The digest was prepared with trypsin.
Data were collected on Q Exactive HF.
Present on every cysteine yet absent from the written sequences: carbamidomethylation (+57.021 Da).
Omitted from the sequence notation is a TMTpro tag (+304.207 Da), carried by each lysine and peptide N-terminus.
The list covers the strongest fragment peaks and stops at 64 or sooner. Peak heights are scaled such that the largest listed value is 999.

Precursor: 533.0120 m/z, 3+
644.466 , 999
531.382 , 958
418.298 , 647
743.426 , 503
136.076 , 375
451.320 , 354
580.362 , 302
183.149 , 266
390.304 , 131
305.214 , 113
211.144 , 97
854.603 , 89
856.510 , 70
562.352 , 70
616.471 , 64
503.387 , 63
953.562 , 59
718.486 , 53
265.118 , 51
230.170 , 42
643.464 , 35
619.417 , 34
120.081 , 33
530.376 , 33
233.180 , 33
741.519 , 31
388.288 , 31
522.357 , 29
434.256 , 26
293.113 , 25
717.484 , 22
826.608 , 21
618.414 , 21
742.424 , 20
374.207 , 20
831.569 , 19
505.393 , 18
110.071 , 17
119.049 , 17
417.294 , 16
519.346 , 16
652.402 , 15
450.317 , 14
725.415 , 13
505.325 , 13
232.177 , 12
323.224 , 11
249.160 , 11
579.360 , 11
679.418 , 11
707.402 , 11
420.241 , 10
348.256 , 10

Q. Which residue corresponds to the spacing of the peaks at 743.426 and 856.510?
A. Here the gap is 113.084, a match for leucine or isoleucine (L/I) with its residue mass of 113.084.

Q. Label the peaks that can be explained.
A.
| m/z | ion |
|---|---|
| 136.076 | imm Y |
| 183.149 | int(IP-CO) |
| 211.144 | int(IP) |
| 265.118 | int(YE-CO) |
| 293.113 | int(YE) |
| 305.214 | whole tag |
| 374.207 | int(PIY) |
| 390.304 | a1 |
| 418.298 | b1 |
| 420.241 | y4-NH3++ |
| 451.320 | y1 |
| 503.387 | a2 |
| 531.382 | b2 |
| 562.352 | y2-H2O |
| 580.362 | y2 |
| 616.471 | a3 |
| 644.466 | b3 |
| 725.415 | y3-H2O |
| 741.519 | b4 |
| 743.426 | y3 |
| 826.608 | a5 |
| 854.603 | b5 |
| 856.510 | y4 |
| 953.562 | y5 |

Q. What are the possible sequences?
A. LIIPIYEK 99%

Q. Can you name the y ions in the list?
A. y1, y2, y3, y4 and y5.

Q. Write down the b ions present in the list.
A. b1, b2, b3, b4 and b5.